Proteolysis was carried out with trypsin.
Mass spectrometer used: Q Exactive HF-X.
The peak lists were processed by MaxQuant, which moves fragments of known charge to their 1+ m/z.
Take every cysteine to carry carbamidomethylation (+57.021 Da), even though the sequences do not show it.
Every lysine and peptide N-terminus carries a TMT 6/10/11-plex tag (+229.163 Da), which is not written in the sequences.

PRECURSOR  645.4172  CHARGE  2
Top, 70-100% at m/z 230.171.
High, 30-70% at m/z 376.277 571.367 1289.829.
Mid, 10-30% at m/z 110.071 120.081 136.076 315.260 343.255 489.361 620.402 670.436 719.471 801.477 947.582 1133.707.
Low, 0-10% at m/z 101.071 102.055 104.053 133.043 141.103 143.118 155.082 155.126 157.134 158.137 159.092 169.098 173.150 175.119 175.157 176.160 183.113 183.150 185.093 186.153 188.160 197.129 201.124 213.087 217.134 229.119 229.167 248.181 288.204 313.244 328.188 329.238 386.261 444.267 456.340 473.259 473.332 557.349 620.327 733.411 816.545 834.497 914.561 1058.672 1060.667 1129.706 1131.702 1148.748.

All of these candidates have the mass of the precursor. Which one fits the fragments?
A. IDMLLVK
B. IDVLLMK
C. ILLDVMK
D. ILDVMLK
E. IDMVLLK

The answer is D, ILDVMLK.

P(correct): 99%
Explained peaks: 376.277 y1, 489.361 y2, 620.402 y3, 719.471 y4, 834.497 y5, 947.582 y6, 343.255 b1, 456.340 b2, 571.367 b3, 670.436 b4, 801.477 b5, 914.561 b6, 315.260 a1, 1289.829 precursor, 328.188 int LDV, 104.053 imm. M, 230.171 whole tag